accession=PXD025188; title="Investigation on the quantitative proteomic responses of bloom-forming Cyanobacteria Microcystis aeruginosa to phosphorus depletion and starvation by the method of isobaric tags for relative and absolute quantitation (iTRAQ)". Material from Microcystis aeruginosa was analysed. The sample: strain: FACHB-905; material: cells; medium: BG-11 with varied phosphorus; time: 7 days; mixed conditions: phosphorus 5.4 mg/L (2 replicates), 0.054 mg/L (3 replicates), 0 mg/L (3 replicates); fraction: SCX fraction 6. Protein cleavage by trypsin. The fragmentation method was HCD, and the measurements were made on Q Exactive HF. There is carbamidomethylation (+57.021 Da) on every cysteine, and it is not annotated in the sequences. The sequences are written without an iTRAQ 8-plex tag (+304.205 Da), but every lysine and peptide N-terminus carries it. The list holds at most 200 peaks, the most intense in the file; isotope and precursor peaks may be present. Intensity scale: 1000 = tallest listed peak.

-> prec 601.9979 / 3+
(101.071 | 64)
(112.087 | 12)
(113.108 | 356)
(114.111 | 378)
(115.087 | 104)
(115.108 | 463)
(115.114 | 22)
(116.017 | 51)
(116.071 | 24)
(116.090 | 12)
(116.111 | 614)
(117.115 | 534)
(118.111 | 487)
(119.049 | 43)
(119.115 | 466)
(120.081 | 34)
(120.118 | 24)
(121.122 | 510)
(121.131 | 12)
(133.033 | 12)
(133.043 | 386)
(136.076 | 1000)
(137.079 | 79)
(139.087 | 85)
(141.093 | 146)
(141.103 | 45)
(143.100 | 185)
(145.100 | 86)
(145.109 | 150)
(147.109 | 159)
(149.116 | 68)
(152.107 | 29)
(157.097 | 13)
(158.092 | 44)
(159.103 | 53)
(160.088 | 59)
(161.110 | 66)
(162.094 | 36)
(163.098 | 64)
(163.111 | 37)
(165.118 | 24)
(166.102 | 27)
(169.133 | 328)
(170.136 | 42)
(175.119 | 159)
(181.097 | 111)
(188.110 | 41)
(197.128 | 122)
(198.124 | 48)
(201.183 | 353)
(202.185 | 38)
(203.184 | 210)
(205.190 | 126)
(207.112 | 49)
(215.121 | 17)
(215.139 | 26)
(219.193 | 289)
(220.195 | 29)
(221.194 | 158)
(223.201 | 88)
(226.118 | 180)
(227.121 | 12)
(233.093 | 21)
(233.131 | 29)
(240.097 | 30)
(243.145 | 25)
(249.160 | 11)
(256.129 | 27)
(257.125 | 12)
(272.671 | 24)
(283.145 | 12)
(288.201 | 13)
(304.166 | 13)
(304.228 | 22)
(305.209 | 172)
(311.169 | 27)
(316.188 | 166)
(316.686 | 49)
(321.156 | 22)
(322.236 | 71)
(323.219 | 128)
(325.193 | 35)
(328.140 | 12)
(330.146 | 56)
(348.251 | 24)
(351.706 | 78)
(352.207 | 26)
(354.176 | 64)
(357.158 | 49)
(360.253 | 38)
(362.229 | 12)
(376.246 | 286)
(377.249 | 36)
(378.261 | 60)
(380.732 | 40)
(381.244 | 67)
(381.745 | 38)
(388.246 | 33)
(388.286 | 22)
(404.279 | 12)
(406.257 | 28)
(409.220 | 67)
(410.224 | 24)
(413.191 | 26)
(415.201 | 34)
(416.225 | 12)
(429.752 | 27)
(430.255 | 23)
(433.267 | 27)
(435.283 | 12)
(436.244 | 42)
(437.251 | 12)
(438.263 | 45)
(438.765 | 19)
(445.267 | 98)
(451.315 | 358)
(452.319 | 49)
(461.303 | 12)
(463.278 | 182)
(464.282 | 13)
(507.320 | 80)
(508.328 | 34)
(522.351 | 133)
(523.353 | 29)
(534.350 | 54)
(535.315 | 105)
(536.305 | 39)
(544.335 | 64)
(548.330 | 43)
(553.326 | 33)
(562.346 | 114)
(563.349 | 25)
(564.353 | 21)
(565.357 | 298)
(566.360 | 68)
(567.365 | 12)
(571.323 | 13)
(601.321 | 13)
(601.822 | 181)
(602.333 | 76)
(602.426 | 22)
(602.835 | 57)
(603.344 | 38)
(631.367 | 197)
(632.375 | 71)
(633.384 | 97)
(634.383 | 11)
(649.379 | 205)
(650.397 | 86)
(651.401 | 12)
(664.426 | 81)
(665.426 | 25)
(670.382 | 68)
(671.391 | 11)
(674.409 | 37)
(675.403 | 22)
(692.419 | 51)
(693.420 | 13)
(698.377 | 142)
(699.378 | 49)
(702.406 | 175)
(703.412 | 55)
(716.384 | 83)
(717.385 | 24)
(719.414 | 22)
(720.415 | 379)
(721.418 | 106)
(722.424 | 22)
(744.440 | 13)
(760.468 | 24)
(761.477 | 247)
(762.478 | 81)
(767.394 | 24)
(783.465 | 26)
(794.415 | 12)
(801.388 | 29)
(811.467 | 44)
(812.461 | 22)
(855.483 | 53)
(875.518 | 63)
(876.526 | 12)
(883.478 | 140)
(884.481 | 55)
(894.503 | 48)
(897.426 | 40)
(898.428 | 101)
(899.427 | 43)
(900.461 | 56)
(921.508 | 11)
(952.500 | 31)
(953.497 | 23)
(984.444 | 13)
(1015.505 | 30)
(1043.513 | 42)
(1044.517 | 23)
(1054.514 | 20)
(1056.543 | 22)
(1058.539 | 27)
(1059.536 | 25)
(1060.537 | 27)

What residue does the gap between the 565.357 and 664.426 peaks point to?
The distance between the peaks is 99.069, which fits the residue mass of valine (V), 99.068.

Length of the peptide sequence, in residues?
Number of residues: 11.

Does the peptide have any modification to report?
The answer is no.

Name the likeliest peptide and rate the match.
1. ASVSAYCPVNK 0.99

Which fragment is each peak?
mz,ion
113.108,reporter
114.111,reporter
115.108,reporter
115.114,reporter
116.111,reporter
117.115,reporter
118.111,reporter
119.115,reporter
120.118,reporter
121.122,reporter
133.043,imm C(cam)
136.076,imm Y
137.079,imm Y M+1
305.209,tag ion
311.169,int. PVN
348.251,a1
357.158,int. CPV
376.246,b1
377.249,b1 M+1
381.244,y4++
381.745,y4++ M+1
435.283,a2
445.267,b2-H2O
451.315,y1
452.319,y1 M+1
463.278,b2
464.282,b2 M+1
534.350,a3
544.335,b3-H2O
548.330,y2-NH3
562.346,b3
563.349,b3 M+1
565.357,y2
566.360,y2 M+1
567.365,y2 M+2
631.367,b4-H2O
632.375,b4-H2O M+1
649.379,b4
664.426,y3
665.426,y3 M+1
692.419,a5
693.420,a5 M+1
702.406,b5-H2O
703.412,b5-H2O M+1
720.415,b5
721.418,b5 M+1
722.424,b5 M+2
761.477,y4
762.478,y4 M+1
855.483,a6
883.478,b6
884.481,b6 M+1
921.508,y5
1015.505,a7
1043.513,b7
1044.517,b7 M+1

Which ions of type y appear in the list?
y1, y2, y3, y4 and y5.